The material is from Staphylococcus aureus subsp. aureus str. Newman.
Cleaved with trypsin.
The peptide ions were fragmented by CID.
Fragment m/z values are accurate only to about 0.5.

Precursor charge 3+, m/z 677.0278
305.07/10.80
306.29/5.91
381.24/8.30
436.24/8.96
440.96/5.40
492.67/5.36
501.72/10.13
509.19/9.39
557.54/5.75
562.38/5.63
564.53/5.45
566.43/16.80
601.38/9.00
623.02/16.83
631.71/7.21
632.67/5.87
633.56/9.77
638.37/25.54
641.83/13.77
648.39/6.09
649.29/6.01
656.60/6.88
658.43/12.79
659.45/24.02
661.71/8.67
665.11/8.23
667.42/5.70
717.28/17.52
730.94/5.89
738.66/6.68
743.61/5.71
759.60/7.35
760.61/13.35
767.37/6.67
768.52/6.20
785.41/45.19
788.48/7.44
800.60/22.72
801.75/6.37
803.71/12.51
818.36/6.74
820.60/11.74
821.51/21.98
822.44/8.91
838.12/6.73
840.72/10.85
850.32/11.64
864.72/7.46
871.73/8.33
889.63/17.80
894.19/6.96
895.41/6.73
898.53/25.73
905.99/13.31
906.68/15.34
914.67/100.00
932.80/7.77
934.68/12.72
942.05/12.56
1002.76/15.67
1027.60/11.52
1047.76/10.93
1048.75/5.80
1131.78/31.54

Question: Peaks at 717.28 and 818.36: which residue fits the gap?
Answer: That is a gap of 101.08, so it matches threonine (T) (residue mass 101.05).

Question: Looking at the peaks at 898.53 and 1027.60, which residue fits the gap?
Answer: The match is glutamate (E): gap 129.07, residue mass 129.04.

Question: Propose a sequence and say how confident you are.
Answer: QLNYVVTAIEIFEQYAK
Confidence in the match: 0.99

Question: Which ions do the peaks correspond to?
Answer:
381.24 → y3
501.72 → b9^2
509.19 → y4
557.54 → b10-H2O^2
566.43 → b10^2
601.38 → b5-NH3
623.02 → b11^2
638.37 → y5
717.28 → b6
767.37 → y6-H2O
785.41 → y6
818.36 → b7
889.63 → b8
898.53 → y7
906.68 → b15^2
942.05 → b16^2 or y16-H2O^2
1002.76 → b9
1027.60 → y8
1131.78 → b10